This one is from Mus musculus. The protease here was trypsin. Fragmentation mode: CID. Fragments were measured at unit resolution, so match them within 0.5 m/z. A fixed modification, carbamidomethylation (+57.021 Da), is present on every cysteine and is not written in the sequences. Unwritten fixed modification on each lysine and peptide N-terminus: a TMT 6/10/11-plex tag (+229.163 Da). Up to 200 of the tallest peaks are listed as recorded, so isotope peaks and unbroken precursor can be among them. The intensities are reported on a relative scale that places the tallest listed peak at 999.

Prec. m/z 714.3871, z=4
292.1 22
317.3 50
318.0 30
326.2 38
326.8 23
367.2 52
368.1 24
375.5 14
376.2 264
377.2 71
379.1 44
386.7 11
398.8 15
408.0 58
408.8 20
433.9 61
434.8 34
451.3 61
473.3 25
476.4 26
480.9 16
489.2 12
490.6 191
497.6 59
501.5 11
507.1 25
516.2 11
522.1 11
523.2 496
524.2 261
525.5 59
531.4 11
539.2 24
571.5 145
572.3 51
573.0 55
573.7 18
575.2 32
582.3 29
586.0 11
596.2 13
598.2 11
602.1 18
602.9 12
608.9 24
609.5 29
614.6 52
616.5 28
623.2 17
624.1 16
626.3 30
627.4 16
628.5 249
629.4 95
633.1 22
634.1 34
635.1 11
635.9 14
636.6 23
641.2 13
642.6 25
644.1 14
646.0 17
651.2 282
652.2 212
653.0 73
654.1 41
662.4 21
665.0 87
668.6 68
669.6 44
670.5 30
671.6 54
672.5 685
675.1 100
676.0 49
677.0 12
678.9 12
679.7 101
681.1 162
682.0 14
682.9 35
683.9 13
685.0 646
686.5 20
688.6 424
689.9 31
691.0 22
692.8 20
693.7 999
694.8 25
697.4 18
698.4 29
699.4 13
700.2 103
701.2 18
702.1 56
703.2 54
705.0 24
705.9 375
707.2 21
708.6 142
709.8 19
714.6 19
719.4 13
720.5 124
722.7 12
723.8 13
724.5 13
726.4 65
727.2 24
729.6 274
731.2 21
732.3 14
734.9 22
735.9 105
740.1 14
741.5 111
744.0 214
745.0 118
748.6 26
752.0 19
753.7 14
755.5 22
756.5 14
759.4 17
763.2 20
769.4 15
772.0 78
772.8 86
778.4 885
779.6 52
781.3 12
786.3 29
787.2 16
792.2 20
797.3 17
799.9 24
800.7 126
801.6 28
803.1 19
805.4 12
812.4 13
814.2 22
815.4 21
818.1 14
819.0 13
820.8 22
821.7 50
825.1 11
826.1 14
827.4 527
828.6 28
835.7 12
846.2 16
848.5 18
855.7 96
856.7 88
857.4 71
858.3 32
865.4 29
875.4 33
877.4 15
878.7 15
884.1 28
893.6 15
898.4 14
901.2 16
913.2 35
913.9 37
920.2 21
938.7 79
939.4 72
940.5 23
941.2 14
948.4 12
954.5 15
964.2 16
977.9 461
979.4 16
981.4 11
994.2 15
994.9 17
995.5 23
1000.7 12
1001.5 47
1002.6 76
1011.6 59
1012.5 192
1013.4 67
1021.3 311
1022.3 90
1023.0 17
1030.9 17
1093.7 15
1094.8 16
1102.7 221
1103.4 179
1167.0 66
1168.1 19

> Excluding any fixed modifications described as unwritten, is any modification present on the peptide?
No, nothing to report.

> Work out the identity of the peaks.
y1 +K 376.2
y2 +F 523.2
y3 +Q 651.2
y9++ 708.6
y10++ +A 744.0
y11++ +L 800.7
b9++ 628.5
b10++ +L 685.0
b11++ +A 720.5
b13++ +NR 855.7
b15++ +DE 977.9
b16++ +S 1021.3
b16+++ 681.1
b17++ +Y 1102.7
b19+++ +QF 827.4
b18+++ or b5-NH3 778.4
y1 isotope 377.2

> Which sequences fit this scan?
NHVSQAIYLLANRDESYQFK - 99%

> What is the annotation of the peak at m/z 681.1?
The annotation at m/z 681.1 is b16+++, which stands for the first 16 residues (NHVSQAIYLLANRDES), charge 3+.

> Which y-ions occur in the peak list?
y1, y2, y3, y9, y10 and y11.